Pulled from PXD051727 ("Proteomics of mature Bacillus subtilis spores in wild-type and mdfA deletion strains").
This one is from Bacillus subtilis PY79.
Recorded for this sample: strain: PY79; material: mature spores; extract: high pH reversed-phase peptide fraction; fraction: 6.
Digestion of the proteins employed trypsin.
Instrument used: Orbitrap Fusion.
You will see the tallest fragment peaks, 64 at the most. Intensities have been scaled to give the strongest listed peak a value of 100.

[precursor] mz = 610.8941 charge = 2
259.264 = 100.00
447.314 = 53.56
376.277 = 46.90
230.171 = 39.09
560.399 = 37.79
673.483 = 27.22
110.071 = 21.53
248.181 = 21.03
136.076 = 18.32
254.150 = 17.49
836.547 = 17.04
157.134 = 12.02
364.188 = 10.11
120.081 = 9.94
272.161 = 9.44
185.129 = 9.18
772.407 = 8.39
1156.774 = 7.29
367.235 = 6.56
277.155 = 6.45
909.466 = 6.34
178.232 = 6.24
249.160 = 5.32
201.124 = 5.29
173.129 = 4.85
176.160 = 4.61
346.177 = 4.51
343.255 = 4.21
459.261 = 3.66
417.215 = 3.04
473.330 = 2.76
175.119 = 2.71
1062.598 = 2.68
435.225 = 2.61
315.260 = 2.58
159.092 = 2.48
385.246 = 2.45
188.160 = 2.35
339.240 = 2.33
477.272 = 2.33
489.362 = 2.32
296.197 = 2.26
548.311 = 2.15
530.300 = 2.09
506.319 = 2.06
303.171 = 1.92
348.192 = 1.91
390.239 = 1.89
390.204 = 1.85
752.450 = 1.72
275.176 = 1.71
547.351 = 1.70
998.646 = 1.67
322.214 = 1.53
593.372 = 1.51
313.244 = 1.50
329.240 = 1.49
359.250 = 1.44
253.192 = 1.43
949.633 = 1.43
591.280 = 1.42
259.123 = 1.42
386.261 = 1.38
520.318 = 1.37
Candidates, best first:
  AISLYLIAK[TMT6plex] [99%]
Calculated monoisotopic mass: 1219.7743 Da
Explained intensity: 58%
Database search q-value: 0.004
From protein: Uncharacterized protein YjdH (yjdH, O31649)
Residues: 122-130
Organism: Bacillus subtilis
Precursor neutral mass: 1219.774 Da
Peak annotations: imm(Y) (136.076), a_2 (157.134), int(IS-CO) (173.129), b_2 (185.129), int(IS) (201.124), whole tag (230.171), int(LY-CO) (249.160), b_3-H2O (254.150), b_3 (272.161), int(LY) (277.155), int(SLY-H2O) (346.177), y_1-NH3 (359.250), int(SLY) (364.188), b_4-H2O (367.235), y_1 (376.277), b_4 (385.246), int(LYL) (390.239), y_2 (447.314), int(ISLY) (477.272), a_5 (520.318), b_5-H2O (530.300), b_5 (548.311), y_3 (560.399), y_4 (673.483), y_5 (836.547), y_6 (949.633)